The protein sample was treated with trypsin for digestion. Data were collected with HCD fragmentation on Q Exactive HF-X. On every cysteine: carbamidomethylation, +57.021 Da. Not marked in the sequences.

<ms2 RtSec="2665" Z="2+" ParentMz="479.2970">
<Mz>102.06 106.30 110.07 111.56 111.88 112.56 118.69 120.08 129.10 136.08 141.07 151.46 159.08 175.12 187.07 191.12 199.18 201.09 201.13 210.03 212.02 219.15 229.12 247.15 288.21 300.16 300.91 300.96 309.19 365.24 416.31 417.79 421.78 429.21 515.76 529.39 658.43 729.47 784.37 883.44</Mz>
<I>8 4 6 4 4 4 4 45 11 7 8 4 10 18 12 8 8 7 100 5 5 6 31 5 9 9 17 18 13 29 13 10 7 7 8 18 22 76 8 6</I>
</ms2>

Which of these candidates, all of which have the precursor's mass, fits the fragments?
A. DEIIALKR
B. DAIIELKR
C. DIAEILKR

DIAEILKR, option C. How many b and y ions does each candidate match? 3 for A, 6 for B and 9 for C.

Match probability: 98%
Peak identities:
* 102.06 = E immonium
* 175.12 = y1
* 201.09 = internal AE
* 201.13 = a2
* 229.12 = b2
* 300.16 = b3
* 365.24 = y6++
* 416.31 = y3
* 421.78 = y7++
* 429.21 = b4
* 529.39 = y4
* 658.43 = y5
* 729.47 = y6